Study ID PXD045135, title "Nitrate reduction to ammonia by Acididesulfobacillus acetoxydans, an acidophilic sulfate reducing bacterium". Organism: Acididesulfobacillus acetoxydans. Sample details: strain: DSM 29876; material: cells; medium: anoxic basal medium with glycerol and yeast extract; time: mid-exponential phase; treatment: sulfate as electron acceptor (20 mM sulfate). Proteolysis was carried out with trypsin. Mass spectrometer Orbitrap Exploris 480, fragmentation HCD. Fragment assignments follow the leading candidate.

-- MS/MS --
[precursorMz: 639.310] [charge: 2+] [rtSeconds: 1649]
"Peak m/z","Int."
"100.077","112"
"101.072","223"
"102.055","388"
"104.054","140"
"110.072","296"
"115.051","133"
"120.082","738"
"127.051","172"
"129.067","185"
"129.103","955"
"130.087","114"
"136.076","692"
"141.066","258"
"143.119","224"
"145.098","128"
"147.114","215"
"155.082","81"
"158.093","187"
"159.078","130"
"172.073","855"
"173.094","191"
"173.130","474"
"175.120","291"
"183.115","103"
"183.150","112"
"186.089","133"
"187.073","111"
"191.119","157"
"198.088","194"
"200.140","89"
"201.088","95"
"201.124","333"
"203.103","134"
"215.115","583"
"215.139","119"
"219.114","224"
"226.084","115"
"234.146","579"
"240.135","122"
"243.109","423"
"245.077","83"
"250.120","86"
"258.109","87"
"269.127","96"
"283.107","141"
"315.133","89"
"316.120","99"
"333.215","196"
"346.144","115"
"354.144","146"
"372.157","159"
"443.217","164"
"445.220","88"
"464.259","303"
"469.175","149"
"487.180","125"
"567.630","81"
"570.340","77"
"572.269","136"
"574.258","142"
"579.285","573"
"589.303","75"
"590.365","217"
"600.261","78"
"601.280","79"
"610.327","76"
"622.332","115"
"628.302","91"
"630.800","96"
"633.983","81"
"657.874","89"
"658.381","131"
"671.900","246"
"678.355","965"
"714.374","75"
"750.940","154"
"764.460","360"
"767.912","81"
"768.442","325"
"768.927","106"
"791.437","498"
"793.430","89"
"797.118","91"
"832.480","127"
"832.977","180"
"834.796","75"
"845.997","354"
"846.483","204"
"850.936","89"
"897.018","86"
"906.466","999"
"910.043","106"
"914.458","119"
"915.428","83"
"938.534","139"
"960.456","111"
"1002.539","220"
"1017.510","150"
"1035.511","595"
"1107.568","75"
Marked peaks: 147.11 = y1, 234.15 = y2, 333.22 = y3, 464.26 = y4, 579.29 = y5, 678.36 = y6, 791.44 = y7, 906.47 = y8, 1035.51 = y9, 115.05 = b2, 172.07 = b3, 243.11 = b4, 372.16 = b5, 487.18 = b6, 600.26 = b7, 129.10 = y1-18, 130.09 = y1-17, 445.22 = y8-17^2, 1017.51 = y9-18, 354.14 = b5-18, 469.18 = b6-18, 215.12 = a4, 572.27 = a7, 630.80 = precursor-17^2, 186.09 = internal GGA, 258.11 = internal GAE, 315.13 = internal GGAE, 346.14 = internal VDM, 443.22 = internal DIVD, 102.06 = imm(E), 104.05 = imm(M)
Proposed peptides:
1. GGGAEDIVDMVSK - 0.99
Mods: none
Calculated mass: 1276.5969 Da
Backbone bonds with an ion: 11 of 12
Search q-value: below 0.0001
Source protein: Glutamyl-tRNA(Gln) amidotransferase subunit A (gatA, A0A8S0Y3T6)
Neutral mass: 1276.605 Da
Order taken from the database: none